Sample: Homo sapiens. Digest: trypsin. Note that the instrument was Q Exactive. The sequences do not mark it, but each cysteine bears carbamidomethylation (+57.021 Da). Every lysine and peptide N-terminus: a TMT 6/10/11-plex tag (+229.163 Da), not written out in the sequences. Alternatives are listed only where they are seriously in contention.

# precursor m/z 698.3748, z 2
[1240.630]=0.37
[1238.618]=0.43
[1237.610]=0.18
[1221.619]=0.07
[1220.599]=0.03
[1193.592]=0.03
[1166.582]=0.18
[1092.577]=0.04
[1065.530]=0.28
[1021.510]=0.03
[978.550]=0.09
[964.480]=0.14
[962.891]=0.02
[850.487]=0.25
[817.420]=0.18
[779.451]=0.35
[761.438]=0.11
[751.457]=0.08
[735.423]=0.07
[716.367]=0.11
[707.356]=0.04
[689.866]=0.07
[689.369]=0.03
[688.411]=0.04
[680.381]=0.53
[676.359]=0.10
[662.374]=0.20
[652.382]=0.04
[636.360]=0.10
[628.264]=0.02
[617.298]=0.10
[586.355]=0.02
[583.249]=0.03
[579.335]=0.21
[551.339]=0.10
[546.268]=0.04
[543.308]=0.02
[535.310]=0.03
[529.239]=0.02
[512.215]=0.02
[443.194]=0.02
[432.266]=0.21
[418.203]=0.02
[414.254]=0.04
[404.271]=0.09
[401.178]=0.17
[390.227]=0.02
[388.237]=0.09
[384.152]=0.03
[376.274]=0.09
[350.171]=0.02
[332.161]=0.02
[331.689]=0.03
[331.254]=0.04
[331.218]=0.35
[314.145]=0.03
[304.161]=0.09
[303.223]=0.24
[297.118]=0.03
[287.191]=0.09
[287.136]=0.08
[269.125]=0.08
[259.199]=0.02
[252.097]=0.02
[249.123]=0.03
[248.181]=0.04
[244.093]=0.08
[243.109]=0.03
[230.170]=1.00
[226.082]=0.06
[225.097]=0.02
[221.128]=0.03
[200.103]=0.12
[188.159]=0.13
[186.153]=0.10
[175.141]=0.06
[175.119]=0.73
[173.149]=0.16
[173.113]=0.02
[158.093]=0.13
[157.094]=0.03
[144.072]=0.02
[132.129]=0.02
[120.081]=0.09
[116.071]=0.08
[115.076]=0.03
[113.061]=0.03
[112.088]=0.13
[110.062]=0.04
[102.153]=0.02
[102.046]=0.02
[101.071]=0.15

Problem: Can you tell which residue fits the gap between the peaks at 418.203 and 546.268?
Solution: Delta = 128.065; match: glutamine (Q) (residue mass 128.059).

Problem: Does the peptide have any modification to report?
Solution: No.

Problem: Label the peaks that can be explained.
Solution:
y1 175.12
y2 304.16
y3 418.20
y4 546.27
y5 617.30
y6 716.37
y7 817.42
y8 964.48
y9 1065.53
b1 331.22
b2 432.27
b3 579.34
b4 680.38
b5 779.45
b6 850.49
b7 978.55
b8 1092.58
b9 1221.62
y1-NH3 158.09
y2-NH3 287.14
y3-NH3 401.18
y4-NH3 529.24
y6-NH3²⁺ 350.17
b2-H2O 414.25
b4-H2O 662.37
b5-H2O 761.44
a1 303.22
a2 404.27
a3 551.34
a4 652.38
a5 751.46
prec-H2O²⁺ 689.37
prec-NH3²⁺ 689.87
int AQ 200.10
int TF-CO 221.13
int NE-H2O 226.08
int QN 243.11
int NE 244.09
int TF 249.12
int AQN 314.15
immonium Q 101.07
immonium R-NH3 112.09
immonium F 120.08
intact tag 230.17

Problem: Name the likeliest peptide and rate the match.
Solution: TTFTVAQNER, probability 99%

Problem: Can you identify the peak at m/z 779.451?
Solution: The peak at m/z 779.451 is b5: the first 5 residues (TTFTV), charge 1+.

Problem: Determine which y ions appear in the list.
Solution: y1, y2, y3, y4, y5, y6, y7, y8 and y9.